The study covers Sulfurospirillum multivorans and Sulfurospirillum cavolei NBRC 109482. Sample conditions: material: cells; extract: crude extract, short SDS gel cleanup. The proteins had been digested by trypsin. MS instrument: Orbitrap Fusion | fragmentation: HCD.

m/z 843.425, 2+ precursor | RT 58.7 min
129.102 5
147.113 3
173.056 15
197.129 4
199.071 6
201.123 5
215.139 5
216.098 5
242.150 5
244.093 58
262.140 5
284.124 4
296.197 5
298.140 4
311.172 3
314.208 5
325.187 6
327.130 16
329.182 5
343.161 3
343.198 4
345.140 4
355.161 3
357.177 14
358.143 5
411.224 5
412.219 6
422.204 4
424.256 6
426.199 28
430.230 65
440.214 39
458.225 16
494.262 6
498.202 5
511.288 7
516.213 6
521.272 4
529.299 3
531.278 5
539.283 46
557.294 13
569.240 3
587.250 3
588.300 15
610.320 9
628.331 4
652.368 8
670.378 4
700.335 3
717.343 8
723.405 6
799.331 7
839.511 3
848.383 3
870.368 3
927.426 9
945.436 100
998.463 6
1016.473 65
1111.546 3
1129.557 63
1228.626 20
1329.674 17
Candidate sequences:
1. DGALTVIAPMEGTPADK	99%
PTMs: none
Bonds covered: 14 of 16
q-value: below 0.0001
Fragment matches: 129.102 is y1-H2O, 147.113 is y1, 173.056 is b2, 197.129 is internal-LT-H2O, 201.123 is internal-TV, 215.139 is internal-LT, 216.098 is a3, 242.150 is internal-GAL, 244.093 is b3, 262.140 is y2, 284.124 is internal-PAD, 296.197 is internal-LTV-H2O, 314.208 is internal-LTV, 329.182 is a4, 343.198 is internal-GALT, 357.177 is b4, 358.143 is internal-PME, 412.219 is y4-H2O, 430.230 is y4, 440.214 is b5-H2O, 458.225 is b5, 516.213 is internal-PMEGT, 529.299 is a6, 531.278 is y5, 539.283 is b6-H2O, 557.294 is b6, 588.300 is y6, 652.368 is b7-H2O, 670.378 is b7, 717.343 is y7, 723.405 is b8-H2O, 848.383 is y8, 927.426 is y9-H2O, 945.436 is y9, 998.463 is y10-H2O, 1016.473 is y10, 1111.546 is y11-H2O, 1129.557 is y11, 1228.626 is y12, 1329.674 is y13